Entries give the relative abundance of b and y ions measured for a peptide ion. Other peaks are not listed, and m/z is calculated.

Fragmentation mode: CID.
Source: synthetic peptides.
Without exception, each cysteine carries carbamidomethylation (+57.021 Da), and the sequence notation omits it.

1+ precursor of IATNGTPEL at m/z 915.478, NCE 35
358.197	595	y3
459.245	71	y4
516.266	48	y5
558.288	999	b6
630.309	119	y6
731.357	404	y7
784.384	547	b8
802.394	119	y8

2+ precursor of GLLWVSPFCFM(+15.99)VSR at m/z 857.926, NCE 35
284.197	20	b3
470.276	120	b4
508.255	20	y4
569.345	260	b5
573.757	30	y9^2+
655.323	30	y5
656.377	180	b6
716.331	160	y11^2+
753.429	20	b7
772.873	60	y12^2+
815.354	40	y6
829.415	80	y13^2+
900.498	20	b8
962.422	20	y7
1059.475	599	y8
1060.528	130	b9
1146.507	999	y9
1207.597	10	b10
1245.575	280	y10
1354.632	10	b11
1431.655	40	y11
1453.701	30	b12
1540.733	10	b13

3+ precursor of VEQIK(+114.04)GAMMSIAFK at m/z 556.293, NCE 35
183.113	20	y3^2+
229.118	210	b2
239.655	40	y4^2+
283.171	20	y5^2+
294.181	130	y2
348.691	120	y6^2+
357.177	500	b3
365.218	150	y3
385.214	30	b6^2+
414.211	230	y7^2+
420.732	230	b7^2+
449.730	50	y8^2+
470.261	360	b4
478.302	280	y4
486.253	240	b8^2+
565.334	549	y5
595.289	90	b10^2+
599.310	639	y10^2+
651.831	50	b11^2+
655.852	290	y11^2+
687.349	110	b12^2+
696.375	999	y6
712.399	599	b5
719.881	599	y12^2+
760.884	80	b13^2+
769.420	400	b6
784.402	210	y13^2+
827.415	529	y7
840.457	190	b7
898.453	50	y8
955.474	190	y9
971.498	80	b8

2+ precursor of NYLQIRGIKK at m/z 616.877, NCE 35
275.208	80	y2
278.114	190	b2
388.292	110	y3
391.198	440	b3
421.782	50	y7^2+
423.235	80	b7^2+
445.313	210	y4
478.324	480	y8^2+
479.777	20	b8^2+
519.256	140	b4
543.825	300	b9^2+
559.856	340	y9^2+
601.414	370	y5
632.340	90	b5
714.498	460	y6
788.441	240	b6
842.557	490	y7
845.463	140	b7
955.641	340	y8
958.547	779	b8
1086.642	999	b9